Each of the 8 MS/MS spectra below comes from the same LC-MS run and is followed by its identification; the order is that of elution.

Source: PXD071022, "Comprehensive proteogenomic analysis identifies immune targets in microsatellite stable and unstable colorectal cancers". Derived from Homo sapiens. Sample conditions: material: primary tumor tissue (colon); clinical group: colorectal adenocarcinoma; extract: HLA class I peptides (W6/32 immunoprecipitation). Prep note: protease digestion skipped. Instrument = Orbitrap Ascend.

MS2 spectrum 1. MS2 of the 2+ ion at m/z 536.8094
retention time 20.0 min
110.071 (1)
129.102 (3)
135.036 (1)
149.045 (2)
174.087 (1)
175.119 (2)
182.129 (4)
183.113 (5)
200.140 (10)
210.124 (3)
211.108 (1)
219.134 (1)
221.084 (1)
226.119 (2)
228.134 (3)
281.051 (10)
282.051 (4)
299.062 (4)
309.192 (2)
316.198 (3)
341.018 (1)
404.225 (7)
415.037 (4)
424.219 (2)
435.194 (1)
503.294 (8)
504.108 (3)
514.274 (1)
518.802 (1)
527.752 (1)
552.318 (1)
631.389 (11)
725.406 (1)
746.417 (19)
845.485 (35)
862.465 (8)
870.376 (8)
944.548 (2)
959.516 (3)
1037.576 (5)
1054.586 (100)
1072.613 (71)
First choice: QVVDKVTQR
Confidence: almost certain
Mods: none
Calculated monoisotopic mass: 1071.6037 Da
Mass error: +0.5 ppm
Bonds covered: 7 of 8
Taxon: Homo sapiens
Ion assignments: 175.119 = y1, 200.140 = a2, 210.124 = b2-18, 211.108 = b2-17, 228.134 = b2, 309.192 = b3-18, 316.198 = y5^2, 404.225 = y3, 424.219 = b4-18, 503.294 = y4, 552.318 = b5-18, 631.389 = y5, 746.417 = y6, 845.485 = y7, 944.548 = y8, 1072.613 = precursor

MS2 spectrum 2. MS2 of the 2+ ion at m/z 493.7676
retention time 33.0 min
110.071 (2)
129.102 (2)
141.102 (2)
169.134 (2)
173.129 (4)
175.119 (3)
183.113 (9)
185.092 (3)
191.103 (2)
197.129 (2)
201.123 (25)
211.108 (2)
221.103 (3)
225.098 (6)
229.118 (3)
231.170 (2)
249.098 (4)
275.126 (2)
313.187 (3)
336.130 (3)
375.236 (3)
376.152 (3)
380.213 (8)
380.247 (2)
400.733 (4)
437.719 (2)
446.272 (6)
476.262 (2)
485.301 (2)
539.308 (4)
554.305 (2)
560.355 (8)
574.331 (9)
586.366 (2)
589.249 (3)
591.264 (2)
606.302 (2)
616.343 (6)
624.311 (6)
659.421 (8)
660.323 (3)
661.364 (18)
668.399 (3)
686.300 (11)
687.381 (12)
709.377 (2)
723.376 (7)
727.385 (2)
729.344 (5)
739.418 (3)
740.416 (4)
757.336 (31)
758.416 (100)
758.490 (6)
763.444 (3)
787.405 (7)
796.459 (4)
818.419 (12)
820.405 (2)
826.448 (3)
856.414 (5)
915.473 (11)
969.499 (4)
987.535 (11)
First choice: EVPSQASLR
Confidence: almost certain
Mods: none
Calculated monoisotopic mass: 985.5193 Da
Mass error: +1.4 ppm
Bonds covered: 6 of 8
Taxon: Homo sapiens
Ion assignments: 175.119 = y1, 201.123 = a2, 211.108 = b2-18, 229.118 = b2, 375.236 = y3, 446.272 = y4, 574.331 = y5, 661.364 = y6, 758.416 = y7

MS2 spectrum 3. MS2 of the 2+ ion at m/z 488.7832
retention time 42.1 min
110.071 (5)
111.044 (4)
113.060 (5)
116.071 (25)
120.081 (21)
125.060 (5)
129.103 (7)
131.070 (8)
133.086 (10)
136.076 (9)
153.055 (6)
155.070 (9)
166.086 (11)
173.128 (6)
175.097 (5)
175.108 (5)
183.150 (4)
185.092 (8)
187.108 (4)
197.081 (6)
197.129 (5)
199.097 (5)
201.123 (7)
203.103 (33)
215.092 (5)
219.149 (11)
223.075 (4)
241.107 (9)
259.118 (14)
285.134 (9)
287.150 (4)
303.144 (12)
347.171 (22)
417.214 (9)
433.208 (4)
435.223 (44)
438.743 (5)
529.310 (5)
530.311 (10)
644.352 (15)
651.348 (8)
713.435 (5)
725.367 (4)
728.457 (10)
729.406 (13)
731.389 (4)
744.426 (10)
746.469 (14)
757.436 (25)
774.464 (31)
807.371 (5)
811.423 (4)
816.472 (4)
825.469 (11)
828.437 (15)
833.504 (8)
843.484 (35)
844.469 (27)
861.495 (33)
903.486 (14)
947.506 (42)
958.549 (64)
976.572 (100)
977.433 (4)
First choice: KAVQPHISP
Confidence: highly likely
Mods: none
Calculated monoisotopic mass: 975.5502 Da
Mass error: +1.7 ppm
Bonds covered: 2 of 8
Taxon: Homo sapiens
Ion assignments: 110.071 = immonium H, 116.071 = y1, 185.092 = y2-18, 203.103 = y2, 644.352 = b6-17, 746.469 = a7, 757.436 = b7-17, 774.464 = b7, 833.504 = a8, 843.484 = b8-18, 844.469 = b8-17, 861.495 = b8

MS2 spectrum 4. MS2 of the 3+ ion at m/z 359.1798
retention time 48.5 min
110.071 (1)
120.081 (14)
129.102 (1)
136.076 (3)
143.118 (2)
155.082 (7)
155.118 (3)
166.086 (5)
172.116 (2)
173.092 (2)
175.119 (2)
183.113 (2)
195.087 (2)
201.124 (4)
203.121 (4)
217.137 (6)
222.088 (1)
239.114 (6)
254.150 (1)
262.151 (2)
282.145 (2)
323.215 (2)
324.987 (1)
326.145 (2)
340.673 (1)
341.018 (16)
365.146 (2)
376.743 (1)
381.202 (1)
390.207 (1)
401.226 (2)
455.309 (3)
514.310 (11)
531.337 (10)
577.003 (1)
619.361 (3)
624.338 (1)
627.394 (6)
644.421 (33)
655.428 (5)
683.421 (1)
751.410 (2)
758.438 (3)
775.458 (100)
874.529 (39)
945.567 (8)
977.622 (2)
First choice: THSPKEVMF
Confidence: highly likely
Mods: none
Calculated monoisotopic mass: 1074.5168 Da
Mass error: +0.7 ppm
Bonds covered: 5 of 8
Ion assignments: 110.071 = immonium H, 120.081 = immonium F, 166.086 = y1, 239.114 = b2, 326.145 = b3, 340.673 = b6^2, 381.202 = b7-18^2, 390.207 = b7^2
Looks chimeric with: EAVMILRSR (3+, m/z 358.88): 175.119 = y1, 262.151 = y2, 531.337 = y4, 644.421 = y5, 775.458 = y6, 874.529 = y7, 945.567 = y8

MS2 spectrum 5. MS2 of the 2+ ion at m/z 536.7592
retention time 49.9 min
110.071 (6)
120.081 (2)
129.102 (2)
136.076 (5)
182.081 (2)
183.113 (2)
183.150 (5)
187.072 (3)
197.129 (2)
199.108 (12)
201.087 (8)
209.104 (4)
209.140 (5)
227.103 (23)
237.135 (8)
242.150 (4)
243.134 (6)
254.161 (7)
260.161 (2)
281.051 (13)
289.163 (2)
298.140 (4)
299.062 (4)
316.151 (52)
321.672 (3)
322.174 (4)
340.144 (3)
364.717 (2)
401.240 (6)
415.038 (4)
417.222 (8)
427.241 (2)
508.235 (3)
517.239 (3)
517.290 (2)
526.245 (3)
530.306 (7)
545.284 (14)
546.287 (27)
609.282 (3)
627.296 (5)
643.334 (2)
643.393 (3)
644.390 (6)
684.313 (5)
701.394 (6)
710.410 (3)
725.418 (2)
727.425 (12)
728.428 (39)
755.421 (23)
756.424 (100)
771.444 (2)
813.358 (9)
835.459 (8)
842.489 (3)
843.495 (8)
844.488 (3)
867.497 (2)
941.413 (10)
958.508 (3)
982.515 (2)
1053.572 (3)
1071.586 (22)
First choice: AHMSVTGEQL
Confidence: highly likely
Mods: none
Calculated monoisotopic mass: 1071.5019 Da
Mass error: +1.8 ppm
Bonds covered: 7 of 9
Taxon: Homo sapiens
Ion assignments: 110.071 = immonium H, 209.104 = b2, 242.150 = y2-18, 243.134 = y2-17, 260.161 = y2, 340.144 = b3, 508.235 = b5-18, 526.245 = b5, 609.282 = b6-18, 627.296 = b6, 684.313 = b7, 813.358 = b8, 941.413 = b9

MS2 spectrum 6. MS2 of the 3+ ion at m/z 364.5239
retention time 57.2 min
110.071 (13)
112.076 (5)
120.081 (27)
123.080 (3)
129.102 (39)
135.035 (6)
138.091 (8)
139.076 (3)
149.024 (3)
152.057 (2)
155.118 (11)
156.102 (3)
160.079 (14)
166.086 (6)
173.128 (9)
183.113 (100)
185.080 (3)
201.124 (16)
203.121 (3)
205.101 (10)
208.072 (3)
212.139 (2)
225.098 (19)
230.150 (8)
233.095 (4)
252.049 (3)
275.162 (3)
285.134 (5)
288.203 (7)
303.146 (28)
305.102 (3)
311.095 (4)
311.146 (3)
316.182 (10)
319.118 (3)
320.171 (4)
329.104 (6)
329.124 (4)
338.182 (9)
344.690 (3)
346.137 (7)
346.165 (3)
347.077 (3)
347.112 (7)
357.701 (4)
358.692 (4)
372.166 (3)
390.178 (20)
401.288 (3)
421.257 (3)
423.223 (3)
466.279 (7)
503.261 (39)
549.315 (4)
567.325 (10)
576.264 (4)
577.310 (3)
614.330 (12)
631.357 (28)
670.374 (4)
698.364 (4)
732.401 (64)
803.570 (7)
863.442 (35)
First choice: EVMTKLSHF
Confidence: almost certain
Mods: none
Calculated monoisotopic mass: 1090.5481 Da
Mass error: +1.6 ppm
Bonds covered: 7 of 8
Taxon: Homo sapiens
Ion assignments: 110.071 = immonium H, 120.081 = immonium F, 166.086 = y1, 201.124 = a2, 205.101 = int. MT-28, 212.139 = int. TK-18, 225.098 = int. SH, 230.150 = int. TK, 233.095 = int. MT, 285.134 = y2-18, 303.146 = y2, 316.182 = y5^2, 320.171 = int. LSH-18, 338.182 = int. LSH, 357.701 = y6-18^2, 372.166 = y3-18, 390.178 = y3, 423.223 = y7-18^2, 466.279 = int. KLSH, 503.261 = y4, 614.330 = y5-17, 631.357 = y5, 732.401 = y6, 863.442 = y7

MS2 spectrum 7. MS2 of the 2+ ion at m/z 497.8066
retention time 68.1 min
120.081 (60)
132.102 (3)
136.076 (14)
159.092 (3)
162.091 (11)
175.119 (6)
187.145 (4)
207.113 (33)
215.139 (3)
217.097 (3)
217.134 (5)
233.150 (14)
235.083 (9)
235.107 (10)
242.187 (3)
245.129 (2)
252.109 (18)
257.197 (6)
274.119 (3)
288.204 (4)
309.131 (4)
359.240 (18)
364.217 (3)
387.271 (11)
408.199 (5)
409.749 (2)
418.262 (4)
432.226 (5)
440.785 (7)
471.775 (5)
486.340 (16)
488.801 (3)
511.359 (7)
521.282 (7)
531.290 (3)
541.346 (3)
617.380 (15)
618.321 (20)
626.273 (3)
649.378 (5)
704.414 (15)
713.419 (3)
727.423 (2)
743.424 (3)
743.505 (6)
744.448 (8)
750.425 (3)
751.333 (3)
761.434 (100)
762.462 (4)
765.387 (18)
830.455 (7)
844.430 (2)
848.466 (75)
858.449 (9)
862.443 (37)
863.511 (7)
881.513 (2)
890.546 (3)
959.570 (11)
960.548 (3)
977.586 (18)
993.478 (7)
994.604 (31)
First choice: NHGVLKITI
Confidence: highly likely
Mods: none
Calculated monoisotopic mass: 993.5971 Da
Mass error: +1.5 ppm
Bonds covered: 8 of 8
Taxon: Homo sapiens
Ion assignments: 132.102 = y1, 215.139 = y2-18, 233.150 = y2, 235.083 = b2-17, 252.109 = b2, 309.131 = b3, 408.199 = b4, 440.785 = y8^2, 488.801 = precursor-18^2, 521.282 = b5, 649.378 = b6, 743.505 = y7, 744.448 = b7-18, 762.462 = b7, 863.511 = b8, 994.604 = precursor
Looks chimeric with: MPFSGDIRA (2+, m/z 497.25): 359.240 = y3, 531.290 = y5, 618.321 = y6, 765.387 = y7, 862.443 = y8

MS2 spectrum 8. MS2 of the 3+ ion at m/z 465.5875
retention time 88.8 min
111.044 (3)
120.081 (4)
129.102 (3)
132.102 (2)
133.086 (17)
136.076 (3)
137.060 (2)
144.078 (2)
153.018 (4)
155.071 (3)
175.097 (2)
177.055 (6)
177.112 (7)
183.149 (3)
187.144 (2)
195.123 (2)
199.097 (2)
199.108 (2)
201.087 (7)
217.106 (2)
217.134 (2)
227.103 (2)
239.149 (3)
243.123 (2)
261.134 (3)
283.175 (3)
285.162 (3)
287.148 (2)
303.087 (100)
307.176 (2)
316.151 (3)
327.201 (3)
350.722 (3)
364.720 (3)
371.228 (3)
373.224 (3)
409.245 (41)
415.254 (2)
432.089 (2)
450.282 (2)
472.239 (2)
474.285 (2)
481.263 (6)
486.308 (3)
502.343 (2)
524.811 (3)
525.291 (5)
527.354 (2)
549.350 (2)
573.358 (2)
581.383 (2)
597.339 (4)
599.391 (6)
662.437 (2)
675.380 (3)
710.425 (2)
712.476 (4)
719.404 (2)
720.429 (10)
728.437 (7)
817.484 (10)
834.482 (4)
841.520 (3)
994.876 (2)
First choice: NTMTLGDIVFKR
Confidence: highly likely
Mods: none
Calculated monoisotopic mass: 1393.7388 Da
Mass error: +1.4 ppm
Bonds covered: 6 of 11
Taxon: Homo sapiens
Ion assignments: 120.081 = immonium F, 217.134 = y3-17^2, 450.282 = y3, 474.285 = y8^2, 524.811 = y9^2, 549.350 = y4, 662.437 = y5, 834.482 = y7